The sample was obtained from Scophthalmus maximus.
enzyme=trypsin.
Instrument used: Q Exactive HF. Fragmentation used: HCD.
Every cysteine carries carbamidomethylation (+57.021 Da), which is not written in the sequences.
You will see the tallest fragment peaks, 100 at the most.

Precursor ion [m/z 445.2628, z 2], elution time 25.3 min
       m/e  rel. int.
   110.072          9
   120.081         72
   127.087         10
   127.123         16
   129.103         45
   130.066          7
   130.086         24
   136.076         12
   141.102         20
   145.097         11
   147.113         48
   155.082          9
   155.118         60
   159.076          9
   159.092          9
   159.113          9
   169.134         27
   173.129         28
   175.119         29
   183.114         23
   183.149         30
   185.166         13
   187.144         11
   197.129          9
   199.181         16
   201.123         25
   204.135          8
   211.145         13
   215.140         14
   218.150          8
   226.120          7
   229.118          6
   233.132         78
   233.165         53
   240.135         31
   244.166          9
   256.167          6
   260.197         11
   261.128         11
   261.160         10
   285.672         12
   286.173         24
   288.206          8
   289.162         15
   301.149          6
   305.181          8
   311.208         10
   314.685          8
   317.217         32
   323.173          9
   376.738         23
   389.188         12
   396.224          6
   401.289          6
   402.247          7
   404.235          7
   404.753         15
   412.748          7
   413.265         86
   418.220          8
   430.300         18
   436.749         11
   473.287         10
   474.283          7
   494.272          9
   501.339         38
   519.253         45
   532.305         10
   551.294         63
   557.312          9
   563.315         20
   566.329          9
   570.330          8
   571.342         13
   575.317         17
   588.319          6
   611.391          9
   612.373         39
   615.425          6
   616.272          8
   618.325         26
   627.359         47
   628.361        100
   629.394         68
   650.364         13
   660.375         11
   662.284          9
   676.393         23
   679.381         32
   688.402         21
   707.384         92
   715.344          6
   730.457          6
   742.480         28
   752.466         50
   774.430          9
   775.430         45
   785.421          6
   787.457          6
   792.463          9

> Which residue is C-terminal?
K, lysine.

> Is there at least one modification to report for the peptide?
Yes, the peptide is modified: oxidation on M1.

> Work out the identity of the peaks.
147.113 = y1 +K, 260.197 = y2 +L, 317.217 = y3 +G, 430.300 = y4 +L, 501.339 = y5 +A, 629.394 = y6 +Q, 742.480 = y7 +L, 261.128 = b2 +M(ox)L, 389.188 = b3 +Q, 129.103 = y1-H2O, 130.086 = y1-NH3, 612.373 = y6-NH3, 197.129 = b2-CH4SO, 396.224 = b4-CH4SO, 566.329 = b6-CH4SO, 233.132 = a2, 413.265 = precursor-CH4SO 2+, 436.749 = precursor-NH3 2+

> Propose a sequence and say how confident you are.
1. M(ox)LQALGLK | 99%

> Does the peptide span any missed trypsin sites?
No, none.

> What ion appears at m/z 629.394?
What appears at m/z 629.394 is y6, namely the last 6 residues (QALGLK), charge 1+.